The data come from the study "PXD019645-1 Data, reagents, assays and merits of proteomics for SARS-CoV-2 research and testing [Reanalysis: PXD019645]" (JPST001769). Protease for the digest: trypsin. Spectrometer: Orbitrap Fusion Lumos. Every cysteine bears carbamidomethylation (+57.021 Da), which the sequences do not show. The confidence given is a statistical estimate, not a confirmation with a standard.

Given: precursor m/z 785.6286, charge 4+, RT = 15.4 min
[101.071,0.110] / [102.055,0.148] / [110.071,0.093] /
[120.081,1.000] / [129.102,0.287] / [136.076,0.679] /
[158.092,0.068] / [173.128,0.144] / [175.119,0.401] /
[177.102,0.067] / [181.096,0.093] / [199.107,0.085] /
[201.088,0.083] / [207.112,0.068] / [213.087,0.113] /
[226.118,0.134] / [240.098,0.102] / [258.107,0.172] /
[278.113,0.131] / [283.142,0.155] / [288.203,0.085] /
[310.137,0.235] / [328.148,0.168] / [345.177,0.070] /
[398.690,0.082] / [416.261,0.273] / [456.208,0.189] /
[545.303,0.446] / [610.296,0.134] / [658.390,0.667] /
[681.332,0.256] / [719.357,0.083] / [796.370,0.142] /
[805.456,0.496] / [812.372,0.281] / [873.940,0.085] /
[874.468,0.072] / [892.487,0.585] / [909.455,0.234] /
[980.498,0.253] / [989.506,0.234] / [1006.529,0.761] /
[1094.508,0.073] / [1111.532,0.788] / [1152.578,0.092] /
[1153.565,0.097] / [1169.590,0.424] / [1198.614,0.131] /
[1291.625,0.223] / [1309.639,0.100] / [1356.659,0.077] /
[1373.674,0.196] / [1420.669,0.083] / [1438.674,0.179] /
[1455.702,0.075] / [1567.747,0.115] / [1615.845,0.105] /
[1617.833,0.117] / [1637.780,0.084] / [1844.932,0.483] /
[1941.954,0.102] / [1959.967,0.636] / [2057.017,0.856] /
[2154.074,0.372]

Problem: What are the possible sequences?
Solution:
1. GNKPDFHLAMPTEQAEGFYNSFLEQLR, near certain

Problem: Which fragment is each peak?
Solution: 175.119 [y1], 288.203 [y2], 416.261 [y3], 545.303 [y4], 658.390 [y5], 805.456 [y6], 892.487 [y7], 1006.529 [y8], 1169.590 [y9], 1373.674 [y11], 1420.669 [y24^2], 796.370 [b7], 398.690 [b7^2], 909.455 [b8], 980.498 [b9], 1111.532 [b10], 1309.639 [b12], 1438.674 [b13], 1637.780 [b15], 158.092 [y1-NH3], 874.468 [y7-H2O], 989.506 [y8-NH3], 1152.578 [y9-NH3], 1356.659 [y11-NH3], 283.142 [b3-NH3], 1094.508 [b10-NH3], 1291.625 [b12-H2O], 181.096 [int. PT-H2O], 199.107 [int. PT], 201.088 [int. AE], 213.087 [int. PD], 240.098 [int. EQ-H2O], 258.107 [int. EQ], 278.113 [int. YN], 310.137 [int. PTE-H2O], 328.148 [int. PTE], 456.208 [int. PTEQ], 610.296 [int. PDFHL], 681.332 [int. PDFHLA], 101.071 [imm Q], 102.055 [imm E], 110.071 [imm H], 120.081 [imm F], 136.076 [imm Y]

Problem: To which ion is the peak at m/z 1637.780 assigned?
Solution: Identity of m/z 1637.780: b15 - the first 15 residues (GNKPDFHLAMPTEQA), charge 1+.

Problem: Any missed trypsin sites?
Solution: No.

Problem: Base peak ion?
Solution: m/z 120.081: imm F, the immonium ion of phenylalanine.

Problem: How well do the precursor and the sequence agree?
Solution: Expected m/z 785.6290; deviation -0.5 ppm.